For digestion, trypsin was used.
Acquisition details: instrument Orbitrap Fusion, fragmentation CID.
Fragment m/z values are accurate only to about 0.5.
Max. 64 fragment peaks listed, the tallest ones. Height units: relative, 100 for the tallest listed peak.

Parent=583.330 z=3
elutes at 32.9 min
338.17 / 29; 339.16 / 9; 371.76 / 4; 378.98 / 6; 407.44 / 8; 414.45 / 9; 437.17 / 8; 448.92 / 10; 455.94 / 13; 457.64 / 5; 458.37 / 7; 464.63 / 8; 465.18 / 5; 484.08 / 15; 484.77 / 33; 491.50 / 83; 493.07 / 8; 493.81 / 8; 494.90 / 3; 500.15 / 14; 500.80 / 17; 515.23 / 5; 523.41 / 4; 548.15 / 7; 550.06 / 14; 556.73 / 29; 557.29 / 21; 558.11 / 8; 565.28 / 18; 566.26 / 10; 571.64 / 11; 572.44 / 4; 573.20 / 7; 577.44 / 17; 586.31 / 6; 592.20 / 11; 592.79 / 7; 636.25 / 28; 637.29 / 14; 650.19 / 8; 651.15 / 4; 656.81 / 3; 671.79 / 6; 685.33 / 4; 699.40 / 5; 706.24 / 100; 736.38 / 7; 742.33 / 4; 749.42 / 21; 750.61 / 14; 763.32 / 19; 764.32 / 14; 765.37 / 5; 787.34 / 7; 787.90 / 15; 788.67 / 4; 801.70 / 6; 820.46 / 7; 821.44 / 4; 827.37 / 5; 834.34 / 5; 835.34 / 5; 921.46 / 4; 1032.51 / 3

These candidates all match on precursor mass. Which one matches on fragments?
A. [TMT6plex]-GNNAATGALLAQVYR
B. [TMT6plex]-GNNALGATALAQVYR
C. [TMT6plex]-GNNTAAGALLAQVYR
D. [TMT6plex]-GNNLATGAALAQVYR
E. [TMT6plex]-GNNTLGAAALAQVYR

B fits best.

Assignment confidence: confident, 99%
Annotated peaks:
y2 +YR	338.17
y3 +V	437.17
y4 +Q	565.28
y5 +A	636.25
y6 +L	749.42
y7 +A	820.46
y8 +T	921.46
b3 +[TMT6plex]-GNN	515.23
b4 +A	586.31
b5 +L	699.40
b7 +GA	827.37
b7²⁺	414.45
b9²⁺ +TA	500.15
b10²⁺ +L	556.73
b11²⁺ +A	592.20
b13²⁺ +QV	706.24
b14²⁺ +Y	787.90
b8-H2O²⁺	455.94
b9-H2O²⁺	491.50
precursor-H2O³⁺	577.44
y5+i	637.29
y7+i	821.44